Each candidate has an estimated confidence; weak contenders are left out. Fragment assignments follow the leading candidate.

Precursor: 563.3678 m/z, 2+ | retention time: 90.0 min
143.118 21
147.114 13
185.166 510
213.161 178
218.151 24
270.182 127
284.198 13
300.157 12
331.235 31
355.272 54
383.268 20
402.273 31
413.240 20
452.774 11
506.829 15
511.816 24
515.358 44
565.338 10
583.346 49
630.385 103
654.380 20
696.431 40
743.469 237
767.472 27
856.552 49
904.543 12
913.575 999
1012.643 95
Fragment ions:
y1 +K 147.114
y2 +A 218.151
y3 +L 331.235
y4 +A 402.273
y5 +L 515.358
y6 +D 630.385
y7 +L 743.469
y8 +L 856.552
y9 +G 913.575
y10 +V 1012.643
y10 2+ 506.829
b2 +LV 213.161
b3 +G 270.182
b4 +L 383.268
a2 185.166
a4 355.272
internal-GLL 284.198
internal-DLA 300.157
internal-LDLA 413.240
Ranking:
1) LVGLLDLALAK 99%
Modifications: none; Formula: C53H96N12O14; Monoisotopic mass: 1124.7169 Da; Precursor mass error: +3.7 ppm; Matched intensity: 92%; Bond coverage: 10 of 10; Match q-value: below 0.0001; Precursor neutral mass: 1124.721 Da

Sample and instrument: Digestion enzyme: trypsin. Instrument: Orbitrap Fusion Lumos, HCD.